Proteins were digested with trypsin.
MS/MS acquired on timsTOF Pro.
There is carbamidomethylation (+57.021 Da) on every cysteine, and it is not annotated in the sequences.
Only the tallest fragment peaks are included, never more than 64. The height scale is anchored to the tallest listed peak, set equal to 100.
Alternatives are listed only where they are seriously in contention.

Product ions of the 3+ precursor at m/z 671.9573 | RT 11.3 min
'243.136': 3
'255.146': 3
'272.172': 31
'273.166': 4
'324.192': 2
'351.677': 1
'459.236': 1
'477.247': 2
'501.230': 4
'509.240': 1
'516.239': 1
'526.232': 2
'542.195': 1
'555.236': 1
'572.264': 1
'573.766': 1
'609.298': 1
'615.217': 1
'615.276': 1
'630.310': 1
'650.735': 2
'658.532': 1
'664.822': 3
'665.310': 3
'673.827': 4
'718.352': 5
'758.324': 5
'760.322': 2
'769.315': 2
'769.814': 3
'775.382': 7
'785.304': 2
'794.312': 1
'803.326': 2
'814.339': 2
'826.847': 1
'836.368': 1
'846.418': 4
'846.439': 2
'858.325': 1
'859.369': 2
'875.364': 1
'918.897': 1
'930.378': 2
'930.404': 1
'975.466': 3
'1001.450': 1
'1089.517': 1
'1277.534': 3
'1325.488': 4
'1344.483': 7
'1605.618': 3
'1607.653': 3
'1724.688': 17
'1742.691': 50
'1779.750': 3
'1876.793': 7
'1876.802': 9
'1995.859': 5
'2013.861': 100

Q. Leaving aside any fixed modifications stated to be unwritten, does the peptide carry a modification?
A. Nope.

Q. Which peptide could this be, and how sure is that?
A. HPEIMEMRDETEEDPR
Conf.: 0.99
Lower-ranked matches: none in contention

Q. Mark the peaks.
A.
* 2013.861 = precursor+
* 1742.691 = b14+
* 272.172 = y2+
* 1724.688 = b14-H2O+
* 1876.802 = y15+
* 255.146 = y2-NH3+
* 769.814 = y12++ M+1
* 1277.534 = y10+
* 1779.750 = y14+
* 769.315 = y12++
* 814.339 = b13++
* 477.247 = b4+
* 875.364 = y7+
* 516.239 = y4+
* 459.236 = b4-H2O+
Probable second peptide in the scan: EIVAATPCGPDGR [z=2] - y7+ 758.324, y8+ 859.369, y9+ 930.404, y10+ 1001.450